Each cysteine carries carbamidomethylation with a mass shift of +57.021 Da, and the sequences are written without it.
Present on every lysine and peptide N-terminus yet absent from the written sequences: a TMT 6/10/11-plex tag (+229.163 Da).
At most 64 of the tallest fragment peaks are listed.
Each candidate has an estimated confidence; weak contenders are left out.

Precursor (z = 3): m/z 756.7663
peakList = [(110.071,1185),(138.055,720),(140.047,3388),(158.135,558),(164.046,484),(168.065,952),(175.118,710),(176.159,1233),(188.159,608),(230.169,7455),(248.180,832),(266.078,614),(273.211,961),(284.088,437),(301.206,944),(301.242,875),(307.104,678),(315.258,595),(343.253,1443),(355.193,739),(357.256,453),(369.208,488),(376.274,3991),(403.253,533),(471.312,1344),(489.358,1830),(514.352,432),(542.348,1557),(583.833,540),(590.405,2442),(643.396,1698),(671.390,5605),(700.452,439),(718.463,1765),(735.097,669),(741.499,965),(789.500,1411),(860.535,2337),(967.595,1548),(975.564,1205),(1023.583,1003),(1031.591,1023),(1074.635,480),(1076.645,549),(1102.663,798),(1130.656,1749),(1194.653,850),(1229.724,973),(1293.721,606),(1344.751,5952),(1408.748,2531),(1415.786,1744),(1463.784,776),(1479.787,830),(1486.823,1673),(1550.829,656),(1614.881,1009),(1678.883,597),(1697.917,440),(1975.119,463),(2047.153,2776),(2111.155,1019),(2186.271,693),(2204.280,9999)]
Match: AM(+15.99)KPEYVDAAQTLK
ID confidence: 0.99
Modified residues: oxidation on M2
Chemical formula: C93[13C]12H173N20[15N]3O29S
Calculated monoisotopic mass: 2267.2804 Da
Precursor mass error: -1.5 ppm
Explained intensity: 51%
Bonds covered: 11 of 13
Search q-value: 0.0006
Protein match: Thioredoxin domain-containing protein (NEMVEDRAFT_v1g104241, A7S4E6)
Position in protein: 275-288
Species: Nematostella vectensis
Peak labels:
230.169: intact tag
1344.751: b8-CH4SO
376.274: y1
1408.748: b8
590.405: y3
860.535: y6
489.358: y2
718.463: y4
1130.656: b6-CH4SO
1415.786: b9-CH4SO
1486.823: b10-CH4SO
967.595: b5-CH4SO
789.500: y5
975.564: y7
1031.591: b5
1614.881: b11-CH4SO
1229.724: b7-CH4SO
741.499: b3-CH4SO
273.211: a1
301.206: b1
1194.653: b6
1479.787: b9
1463.784: y11
1550.829: b10
1293.721: b7
1678.883: b11
403.253: b3 2+
1074.635: y8
700.452: y4-H2O

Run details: Taxon: Nematostella vectensis. The sample: material: decellularized mesoglea (extracellular matrix). Digestion enzyme: trypsin. The mass spectrometer used for acquisition was Q Exactive.